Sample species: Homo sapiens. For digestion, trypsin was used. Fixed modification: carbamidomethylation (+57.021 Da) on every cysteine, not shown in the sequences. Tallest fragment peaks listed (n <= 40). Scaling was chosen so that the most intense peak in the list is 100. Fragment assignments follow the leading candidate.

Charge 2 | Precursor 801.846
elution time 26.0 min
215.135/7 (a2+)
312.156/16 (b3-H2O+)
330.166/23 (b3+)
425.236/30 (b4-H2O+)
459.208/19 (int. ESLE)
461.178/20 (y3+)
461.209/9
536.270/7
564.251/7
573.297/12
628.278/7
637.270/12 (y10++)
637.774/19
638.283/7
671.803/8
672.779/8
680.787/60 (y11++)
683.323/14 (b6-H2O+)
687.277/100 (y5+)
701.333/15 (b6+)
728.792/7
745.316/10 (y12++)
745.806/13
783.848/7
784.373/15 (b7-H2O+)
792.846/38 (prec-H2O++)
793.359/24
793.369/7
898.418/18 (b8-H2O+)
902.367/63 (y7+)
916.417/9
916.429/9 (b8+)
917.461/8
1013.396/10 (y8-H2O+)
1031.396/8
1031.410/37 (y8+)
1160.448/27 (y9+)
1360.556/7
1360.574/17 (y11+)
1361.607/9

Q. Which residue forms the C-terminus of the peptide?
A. It is lysine (K).

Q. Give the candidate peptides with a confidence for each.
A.
#1 LESLEETNPEY(ph)AK	probable, 90%